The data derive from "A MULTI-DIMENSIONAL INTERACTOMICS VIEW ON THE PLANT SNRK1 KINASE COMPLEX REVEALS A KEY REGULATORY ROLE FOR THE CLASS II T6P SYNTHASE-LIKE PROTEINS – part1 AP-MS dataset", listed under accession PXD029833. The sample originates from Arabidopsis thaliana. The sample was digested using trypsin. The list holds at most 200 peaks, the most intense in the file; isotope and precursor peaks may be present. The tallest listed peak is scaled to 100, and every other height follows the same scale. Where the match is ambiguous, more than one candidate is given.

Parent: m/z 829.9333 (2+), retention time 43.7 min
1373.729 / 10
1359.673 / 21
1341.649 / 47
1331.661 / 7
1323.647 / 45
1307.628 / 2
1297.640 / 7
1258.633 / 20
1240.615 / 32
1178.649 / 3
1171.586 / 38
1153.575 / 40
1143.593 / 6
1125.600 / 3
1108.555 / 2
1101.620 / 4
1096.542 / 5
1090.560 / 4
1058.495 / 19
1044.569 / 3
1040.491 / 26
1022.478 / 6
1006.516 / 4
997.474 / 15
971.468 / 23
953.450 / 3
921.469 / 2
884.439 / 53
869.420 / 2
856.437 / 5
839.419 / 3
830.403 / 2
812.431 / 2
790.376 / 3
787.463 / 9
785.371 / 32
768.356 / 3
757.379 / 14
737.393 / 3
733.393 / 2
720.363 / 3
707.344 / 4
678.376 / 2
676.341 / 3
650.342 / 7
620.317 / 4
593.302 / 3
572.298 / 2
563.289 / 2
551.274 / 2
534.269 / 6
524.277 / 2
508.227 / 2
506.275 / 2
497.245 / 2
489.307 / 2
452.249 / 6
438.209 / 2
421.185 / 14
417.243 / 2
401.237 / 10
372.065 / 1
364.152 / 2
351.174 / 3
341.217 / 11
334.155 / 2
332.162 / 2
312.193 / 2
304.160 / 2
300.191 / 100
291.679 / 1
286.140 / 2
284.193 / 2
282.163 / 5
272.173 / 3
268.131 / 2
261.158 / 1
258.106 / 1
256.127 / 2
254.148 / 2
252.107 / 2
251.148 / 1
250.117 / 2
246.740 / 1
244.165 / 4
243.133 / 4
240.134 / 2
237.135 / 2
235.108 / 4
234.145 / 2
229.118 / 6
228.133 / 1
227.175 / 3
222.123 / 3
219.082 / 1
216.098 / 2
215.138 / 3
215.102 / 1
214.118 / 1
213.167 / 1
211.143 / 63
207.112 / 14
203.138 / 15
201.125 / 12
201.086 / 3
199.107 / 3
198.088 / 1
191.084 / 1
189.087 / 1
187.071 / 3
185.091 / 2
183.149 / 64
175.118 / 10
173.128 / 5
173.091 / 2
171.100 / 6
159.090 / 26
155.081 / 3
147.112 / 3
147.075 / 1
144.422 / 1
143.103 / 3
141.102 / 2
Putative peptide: SFWINHVSSLSTPLA (0.99)
Modified residues: none
Monoisotopic mass: 1657.8464 Da
Backbone bonds with an ion: 12 of 14
Peptide ends: one end was not made by the enzyme
Residues the ladder does not order: S1-F2, L14-A15
Explained peaks: immonium W (159.09); SL-CO internal (173.13); PL-CO internal (183.15); ST internal (189.09); TP internal (199.11); SL internal (201.13); y2 (203.14); a2 (207.11); PL internal (211.14); IN internal (228.13); b2 (235.11); HV internal (237.14); NH internal (252.11); STP internal (286.14); y3 (300.19); TPL internal (312.19); FW internal (334.16); NHV internal (351.17); y4 (401.24); b3 (421.19); NHVS internal (438.21); y10^2 (506.28); b4 (534.27); WINH internal (551.27); a6 (757.38); b6 (785.37); a7 (856.44); b7 (884.44); b8 (971.47); b9-H2O (1040.49); b9 (1058.50); y11-NH3 (1108.56); a10 (1143.59); b10-H2O (1153.58); b10 (1171.59); b11-H2O (1240.62); a12 (1331.66); b12-H2O (1341.65); b12 (1359.67)